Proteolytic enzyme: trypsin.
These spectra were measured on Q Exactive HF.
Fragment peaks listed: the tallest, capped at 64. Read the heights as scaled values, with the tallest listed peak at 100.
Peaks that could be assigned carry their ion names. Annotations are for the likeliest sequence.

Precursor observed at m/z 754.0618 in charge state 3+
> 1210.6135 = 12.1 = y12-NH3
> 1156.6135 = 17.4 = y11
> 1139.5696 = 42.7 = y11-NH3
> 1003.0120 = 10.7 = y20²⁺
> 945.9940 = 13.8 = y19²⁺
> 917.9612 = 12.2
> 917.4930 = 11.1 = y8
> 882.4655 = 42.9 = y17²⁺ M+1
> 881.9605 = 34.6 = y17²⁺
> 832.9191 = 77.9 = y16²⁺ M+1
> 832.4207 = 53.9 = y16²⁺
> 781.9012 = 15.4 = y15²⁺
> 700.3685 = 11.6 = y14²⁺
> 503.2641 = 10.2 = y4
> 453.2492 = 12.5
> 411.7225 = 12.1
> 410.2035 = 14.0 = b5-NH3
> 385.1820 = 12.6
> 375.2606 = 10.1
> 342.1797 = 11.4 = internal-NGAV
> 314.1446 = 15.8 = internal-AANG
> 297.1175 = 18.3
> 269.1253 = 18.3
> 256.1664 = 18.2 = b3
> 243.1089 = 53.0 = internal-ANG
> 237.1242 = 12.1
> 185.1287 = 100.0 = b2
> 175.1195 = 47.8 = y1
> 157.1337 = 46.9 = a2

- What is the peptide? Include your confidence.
  IAANGAVTYTAAPAALTAEGRDR
How sure: firm
Other candidates: none close

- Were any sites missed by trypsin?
  The missed-cleavage count is 1, with no cut after R21.

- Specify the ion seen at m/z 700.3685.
  The peak at m/z 700.3685 is y14²⁺: the last 14 residues (TAAPAALTAEGRDR), charge 2+.